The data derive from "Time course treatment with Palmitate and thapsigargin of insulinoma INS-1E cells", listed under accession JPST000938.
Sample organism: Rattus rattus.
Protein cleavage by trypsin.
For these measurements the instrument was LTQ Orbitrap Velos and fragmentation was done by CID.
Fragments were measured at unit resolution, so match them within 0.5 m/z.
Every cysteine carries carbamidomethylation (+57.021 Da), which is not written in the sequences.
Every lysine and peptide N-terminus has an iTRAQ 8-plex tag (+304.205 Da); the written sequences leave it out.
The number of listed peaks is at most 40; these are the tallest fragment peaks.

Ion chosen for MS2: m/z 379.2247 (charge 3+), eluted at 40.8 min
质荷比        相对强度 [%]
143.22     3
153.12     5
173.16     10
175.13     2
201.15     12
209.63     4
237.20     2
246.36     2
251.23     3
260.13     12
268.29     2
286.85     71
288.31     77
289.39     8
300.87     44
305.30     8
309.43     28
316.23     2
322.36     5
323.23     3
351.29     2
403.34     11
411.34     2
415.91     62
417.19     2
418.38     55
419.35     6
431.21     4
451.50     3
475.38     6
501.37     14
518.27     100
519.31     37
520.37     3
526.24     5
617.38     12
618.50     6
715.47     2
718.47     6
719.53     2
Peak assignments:
175.13,y1
288.31,y2
403.34,y3
518.27,y4
617.38,y5
309.43,y5 2+
718.47,y6
418.38,b1
501.37,b2-H2O
715.47,b4-H2O
415.91,b5-H2O 2+
260.13,y4 2+ or b2 2+
419.35,b1 iso1
519.31,y4 iso1
719.53,y6 iso1
Proposed sequence: LTVDDIR (confident, 98%)
Modified residues: only the fixed ones | Formula: C42[13C]7H86N13[15N]O16 | Theoretical neutral mass: 1134.6551 Da | Explained intensity: 66% | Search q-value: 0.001 | Precursor neutral mass: 1134.652 Da | Stretches of unproven order: none